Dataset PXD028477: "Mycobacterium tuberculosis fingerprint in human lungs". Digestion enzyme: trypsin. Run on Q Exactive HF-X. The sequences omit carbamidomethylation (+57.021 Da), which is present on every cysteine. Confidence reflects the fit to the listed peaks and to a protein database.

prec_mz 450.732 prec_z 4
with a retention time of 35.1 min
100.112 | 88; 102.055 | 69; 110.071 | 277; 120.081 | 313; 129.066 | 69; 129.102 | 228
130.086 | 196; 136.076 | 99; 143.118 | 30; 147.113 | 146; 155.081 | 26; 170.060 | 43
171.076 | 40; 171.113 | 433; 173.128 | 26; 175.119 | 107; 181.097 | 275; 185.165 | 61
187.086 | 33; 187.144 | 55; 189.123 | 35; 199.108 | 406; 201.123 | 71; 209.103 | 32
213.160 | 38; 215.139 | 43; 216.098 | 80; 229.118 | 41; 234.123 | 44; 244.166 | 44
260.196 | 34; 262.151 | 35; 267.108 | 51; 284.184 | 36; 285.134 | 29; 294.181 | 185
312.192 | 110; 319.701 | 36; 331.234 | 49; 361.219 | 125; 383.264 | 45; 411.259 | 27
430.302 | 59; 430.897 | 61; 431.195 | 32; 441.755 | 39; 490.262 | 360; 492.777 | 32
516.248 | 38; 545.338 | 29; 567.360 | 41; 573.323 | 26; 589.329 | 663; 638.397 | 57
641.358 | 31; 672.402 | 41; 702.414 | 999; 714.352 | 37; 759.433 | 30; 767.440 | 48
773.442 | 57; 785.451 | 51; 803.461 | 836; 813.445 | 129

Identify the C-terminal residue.
Lysine [K].

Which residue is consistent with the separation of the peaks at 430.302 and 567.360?
The distance between the peaks is 137.058, which fits the residue mass of histidine (H), 137.059.

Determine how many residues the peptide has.
16 residues.

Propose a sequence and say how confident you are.
#1 TNFFHESGLEAHVALK	very strong

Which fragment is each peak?
  147.113 y1
  260.196 y2
  331.234 y3
  430.302 y4
  567.360 y5
  284.184 y5^2+
  638.397 y6
  319.701 y6^2+
  767.440 y7
  294.181 y8^3+
  430.897 y12^3+
  216.098 b2
  129.102 y1-H2O
  130.086 y1-NH3
  102.055 imm. E
  110.071 imm. H
  120.081 imm. F